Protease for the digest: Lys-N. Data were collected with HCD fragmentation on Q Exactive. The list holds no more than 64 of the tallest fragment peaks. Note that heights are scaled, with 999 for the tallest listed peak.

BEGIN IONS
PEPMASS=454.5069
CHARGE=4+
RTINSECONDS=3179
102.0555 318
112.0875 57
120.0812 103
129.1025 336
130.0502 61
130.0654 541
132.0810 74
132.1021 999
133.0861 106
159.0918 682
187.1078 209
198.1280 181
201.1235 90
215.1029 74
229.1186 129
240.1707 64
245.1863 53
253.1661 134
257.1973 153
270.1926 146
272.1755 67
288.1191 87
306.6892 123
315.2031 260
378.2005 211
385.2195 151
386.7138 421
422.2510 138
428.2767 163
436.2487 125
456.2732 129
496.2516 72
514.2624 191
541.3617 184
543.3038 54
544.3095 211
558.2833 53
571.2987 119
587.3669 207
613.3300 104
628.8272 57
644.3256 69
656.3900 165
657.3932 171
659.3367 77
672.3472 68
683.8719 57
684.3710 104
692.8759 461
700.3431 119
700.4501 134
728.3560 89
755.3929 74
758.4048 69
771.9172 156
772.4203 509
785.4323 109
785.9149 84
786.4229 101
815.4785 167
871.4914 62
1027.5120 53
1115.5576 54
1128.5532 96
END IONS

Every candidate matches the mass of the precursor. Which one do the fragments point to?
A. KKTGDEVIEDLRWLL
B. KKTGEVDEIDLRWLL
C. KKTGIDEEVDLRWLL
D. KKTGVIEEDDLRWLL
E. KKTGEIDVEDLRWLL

E, which is KKTGEIDVEDLRWLL. The counts of b and y ions that match are 15 for A, 13 for B, 14 for C, 11 for D and 17 for E.

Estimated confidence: 0.99
Labelled peaks:
ion	m/z
y(1)	132.1021
y(2)	245.1863
y(4)	587.3669
y(5)	700.4501
y(6)	815.4785
b(2)	257.1973
b(2) 2+	129.1025
b(5)	544.3095
b(6)	657.3932
b(7)	772.4203
b(7) 2+	386.7138
b(8)	871.4914
b(8) 2+	436.2487
b(10)	1115.5576
b(10) 2+	558.2833
b(12) 2+	692.8759
b(13) 2+	785.9149
y(9)-NH3 2+	571.2987
b(2)-NH3	240.1707
b(7)-NH3	755.3929
b(7)-NH3 2+	378.2005
b(12)-H2O 2+	683.8719
internal-DV-CO	187.1078
internal-ID-CO	201.1235
internal-DV	215.1029
internal-ID	229.1186
internal-LR	270.1926
internal-TGE	288.1191
internal-DLR	385.2195
internal-LRW	456.2732
internal-EDLR	514.2624
immonium E	102.0555
immonium R-NH3	112.0875
immonium W	159.0918
b(13) 2+ isotope	786.4229